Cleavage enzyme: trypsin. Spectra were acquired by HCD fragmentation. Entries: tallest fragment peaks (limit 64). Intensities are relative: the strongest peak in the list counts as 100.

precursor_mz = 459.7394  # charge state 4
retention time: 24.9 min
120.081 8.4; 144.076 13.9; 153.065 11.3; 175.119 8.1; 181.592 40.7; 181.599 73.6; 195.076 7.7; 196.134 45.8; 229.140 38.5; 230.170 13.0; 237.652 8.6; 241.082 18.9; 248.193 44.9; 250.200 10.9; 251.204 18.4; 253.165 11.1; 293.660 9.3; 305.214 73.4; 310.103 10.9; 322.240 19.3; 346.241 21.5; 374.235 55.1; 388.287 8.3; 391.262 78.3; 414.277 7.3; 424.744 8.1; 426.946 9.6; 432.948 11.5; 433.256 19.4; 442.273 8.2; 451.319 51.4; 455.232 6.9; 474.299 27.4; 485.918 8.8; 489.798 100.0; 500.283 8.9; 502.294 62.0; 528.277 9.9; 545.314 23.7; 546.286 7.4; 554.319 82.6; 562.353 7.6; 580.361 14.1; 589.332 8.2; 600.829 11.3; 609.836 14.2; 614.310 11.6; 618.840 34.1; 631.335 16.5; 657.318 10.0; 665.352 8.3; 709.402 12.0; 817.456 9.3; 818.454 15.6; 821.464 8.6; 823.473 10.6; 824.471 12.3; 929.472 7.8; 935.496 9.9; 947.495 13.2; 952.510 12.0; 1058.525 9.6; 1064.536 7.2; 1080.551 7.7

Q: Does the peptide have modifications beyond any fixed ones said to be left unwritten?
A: Yes, it bears a TMTpro tag on the N-terminus, phosphorylation on S1 and a TMTpro tag on K9.

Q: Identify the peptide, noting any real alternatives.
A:
- [TMTpro]-S[Phospho]QEELREEK[TMTpro] [firm]

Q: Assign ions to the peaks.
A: 451.319 -> y1 | 580.361 -> y2 | 709.402 -> y3 | 433.256 -> y4²⁺ | 489.798 -> y5²⁺ | 554.319 -> y6²⁺ | 618.840 -> y7²⁺ | 562.353 -> y2-H2O | 424.744 -> y4-NH3²⁺ | 545.314 -> y6-H2O²⁺ | 609.836 -> y7-H2O²⁺ | 502.294 -> b2-H3PO4 | 631.335 -> b3-H3PO4 | 455.232 -> parent-H2O⁴⁺ | 528.277 -> EELR internal | 305.214 -> intact tag

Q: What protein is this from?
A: Afadin (Afdn, Q9QZQ1), residues 1275 to 1283.